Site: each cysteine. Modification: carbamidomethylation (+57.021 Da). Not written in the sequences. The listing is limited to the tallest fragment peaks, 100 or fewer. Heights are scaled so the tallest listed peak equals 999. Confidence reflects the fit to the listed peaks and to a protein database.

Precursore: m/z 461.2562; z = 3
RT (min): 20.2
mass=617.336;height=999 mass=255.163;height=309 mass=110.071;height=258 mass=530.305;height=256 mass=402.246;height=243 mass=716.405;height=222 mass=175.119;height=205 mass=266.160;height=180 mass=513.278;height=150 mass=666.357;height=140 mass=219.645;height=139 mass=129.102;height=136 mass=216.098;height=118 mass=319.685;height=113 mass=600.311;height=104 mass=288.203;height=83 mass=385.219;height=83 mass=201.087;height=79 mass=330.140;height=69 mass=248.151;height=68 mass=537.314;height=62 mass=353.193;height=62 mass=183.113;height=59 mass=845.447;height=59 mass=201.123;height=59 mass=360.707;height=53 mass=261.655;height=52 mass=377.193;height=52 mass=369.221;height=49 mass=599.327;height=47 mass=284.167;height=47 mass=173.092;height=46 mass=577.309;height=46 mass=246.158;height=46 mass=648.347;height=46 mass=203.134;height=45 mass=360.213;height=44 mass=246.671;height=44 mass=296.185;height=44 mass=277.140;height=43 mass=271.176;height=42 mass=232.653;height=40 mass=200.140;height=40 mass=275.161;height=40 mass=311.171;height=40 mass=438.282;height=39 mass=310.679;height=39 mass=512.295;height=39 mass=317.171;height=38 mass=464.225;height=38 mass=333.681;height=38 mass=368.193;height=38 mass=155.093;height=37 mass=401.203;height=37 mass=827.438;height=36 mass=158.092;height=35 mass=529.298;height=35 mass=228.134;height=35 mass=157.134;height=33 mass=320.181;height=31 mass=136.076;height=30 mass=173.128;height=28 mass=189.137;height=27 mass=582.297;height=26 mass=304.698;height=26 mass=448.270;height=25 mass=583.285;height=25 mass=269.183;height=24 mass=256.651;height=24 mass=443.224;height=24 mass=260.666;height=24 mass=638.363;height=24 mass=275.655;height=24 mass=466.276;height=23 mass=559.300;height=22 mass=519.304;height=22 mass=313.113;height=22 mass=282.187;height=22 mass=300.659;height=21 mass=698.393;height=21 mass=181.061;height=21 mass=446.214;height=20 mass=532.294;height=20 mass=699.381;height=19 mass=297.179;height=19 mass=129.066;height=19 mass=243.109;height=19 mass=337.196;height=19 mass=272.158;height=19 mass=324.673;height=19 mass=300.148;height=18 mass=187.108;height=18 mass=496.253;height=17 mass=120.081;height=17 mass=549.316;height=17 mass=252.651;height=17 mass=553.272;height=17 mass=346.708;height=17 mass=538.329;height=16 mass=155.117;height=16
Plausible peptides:
- HKSIAEVSQNLR | high
Mods: none; Chemical formula: C58H100N20O19; Calculated mass: 1380.7474 Da; Precursor mass error: -0.4 ppm; Intensity explained: 66%; Bond coverage: 10 of 11; Observed mass: 1380.747 Da; Order not fixed by the main ion series: H1-K2
Interpreted peaks:
617.336	y5
110.071	H immonium
530.305	y4
402.246	y3
716.405	y6
175.119	y1
266.160	b2
513.278	y4-NH3
666.357	b6
216.098	int SQ
600.311	y5-NH3
288.203	y2
385.219	y3-NH3
201.087	int AE
330.140	int SQN
248.151	b2-H2O
537.314	b5
353.193	b3
183.113	int SI-H2O
845.447	y7
201.123	int SI
599.327	y5-H2O
173.092	int AE-CO
648.347	b6-H2O
271.176	y2-NH3
200.140	int NL-CO
438.282	a4
512.295	y4-H2O
333.681	b6^2
401.203	int SIAE
827.438	y7-H2O
158.092	y1-NH3
228.134	int NL
173.128	int SI-CO
448.270	b4-H2O
443.224	int SQNL
638.363	a6
466.276	b4
519.304	b5-H2O
300.659	y5-NH3^2
698.393	y6-H2O
699.381	y6-NH3
243.109	int QN
272.158	int SIA
324.673	b6-H2O^2
187.108	int VS

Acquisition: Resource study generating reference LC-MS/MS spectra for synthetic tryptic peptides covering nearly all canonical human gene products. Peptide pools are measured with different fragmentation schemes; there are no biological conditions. Sample details: run type: standard. Fragmentation mode: HCD. These are synthetic peptides, not a digest.